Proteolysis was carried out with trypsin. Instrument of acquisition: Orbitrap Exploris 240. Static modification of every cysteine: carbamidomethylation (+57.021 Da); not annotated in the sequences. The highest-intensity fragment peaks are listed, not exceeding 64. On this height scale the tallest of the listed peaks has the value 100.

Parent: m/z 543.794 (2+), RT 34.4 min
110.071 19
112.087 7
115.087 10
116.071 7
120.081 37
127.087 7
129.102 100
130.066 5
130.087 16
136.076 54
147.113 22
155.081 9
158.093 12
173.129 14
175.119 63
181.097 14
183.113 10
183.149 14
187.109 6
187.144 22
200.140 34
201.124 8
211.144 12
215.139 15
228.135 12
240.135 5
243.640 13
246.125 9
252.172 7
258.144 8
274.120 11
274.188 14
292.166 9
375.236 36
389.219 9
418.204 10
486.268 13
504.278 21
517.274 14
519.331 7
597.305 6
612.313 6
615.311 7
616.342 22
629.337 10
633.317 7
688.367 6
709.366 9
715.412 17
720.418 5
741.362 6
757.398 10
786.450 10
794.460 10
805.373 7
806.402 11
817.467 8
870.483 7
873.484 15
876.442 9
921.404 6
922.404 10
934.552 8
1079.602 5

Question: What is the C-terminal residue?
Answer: Arginine, R.

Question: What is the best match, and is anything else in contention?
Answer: GGVSAVVVGADR
P(correct): 90%

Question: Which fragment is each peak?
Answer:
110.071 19 none
112.087 7 immonium R-NH3
115.087 10 none
116.071 7 none
120.081 37 none
127.087 7 none
129.102 100 none
130.066 5 none
130.087 16 none
136.076 54 none
147.113 22 none
155.081 9 none
158.093 12 y1-NH3
173.129 14 none
175.119 63 y1
181.097 14 none
183.113 10 none
183.149 14 none
187.109 6 none
187.144 22 none
200.140 34 none
201.124 8 none
211.144 12 none
215.139 15 none
228.135 12 none
240.135 5 none
243.640 13 none
246.125 9 none
252.172 7 none
258.144 8 none
274.120 11 none
274.188 14 none
292.166 9 none
375.236 36 none
389.219 9 none
418.204 10 y4
486.268 13 none
504.278 21 none
517.274 14 y5
519.331 7 none
597.305 6 none
612.313 6 none
615.311 7 none
616.342 22 y6
629.337 10 none
633.317 7 none
688.367 6 none
709.366 9 none
715.412 17 y7
720.418 5 none
741.362 6 none
757.398 10 none
786.450 10 y8
794.460 10 none
805.373 7 none
806.402 11 none
817.467 8 none
870.483 7 none
873.484 15 y9
876.442 9 none
921.404 6 none
922.404 10 none
934.552 8 none
1079.602 5 none

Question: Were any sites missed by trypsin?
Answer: Count: 0.